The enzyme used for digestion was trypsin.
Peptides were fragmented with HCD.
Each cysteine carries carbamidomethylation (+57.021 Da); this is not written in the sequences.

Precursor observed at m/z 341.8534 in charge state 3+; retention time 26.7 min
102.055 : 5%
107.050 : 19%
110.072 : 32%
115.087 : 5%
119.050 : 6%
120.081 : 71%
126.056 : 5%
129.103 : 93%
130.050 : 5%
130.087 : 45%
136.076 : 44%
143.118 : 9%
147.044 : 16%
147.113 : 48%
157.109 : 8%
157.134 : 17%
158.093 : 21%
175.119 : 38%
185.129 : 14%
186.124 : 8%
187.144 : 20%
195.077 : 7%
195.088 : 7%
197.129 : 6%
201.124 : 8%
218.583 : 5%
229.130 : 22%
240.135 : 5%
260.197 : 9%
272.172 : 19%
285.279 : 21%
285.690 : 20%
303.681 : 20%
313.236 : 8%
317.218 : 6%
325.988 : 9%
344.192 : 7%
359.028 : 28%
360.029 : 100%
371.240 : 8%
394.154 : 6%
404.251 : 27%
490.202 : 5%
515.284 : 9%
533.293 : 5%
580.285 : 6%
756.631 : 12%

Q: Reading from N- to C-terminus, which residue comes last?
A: Lysine [K].

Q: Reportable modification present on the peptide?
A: No, none to report.

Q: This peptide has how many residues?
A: 10 amino acid residues.

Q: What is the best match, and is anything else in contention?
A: GKGTFESGLK (prob. 99%)

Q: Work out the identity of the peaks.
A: y1 at 147.113; y2 at 260.197; y3 at 317.218; y4 at 404.251; y5 at 533.293; b2 at 186.124; b4 at 344.192; y1-H2O at 129.103; y1-NH3 at 130.087; y5-H2O at 515.284; imm E at 102.055; imm F at 120.081

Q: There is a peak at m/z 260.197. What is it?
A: Identity of m/z 260.197: y2 - the last 2 residues (LK), charge 1+.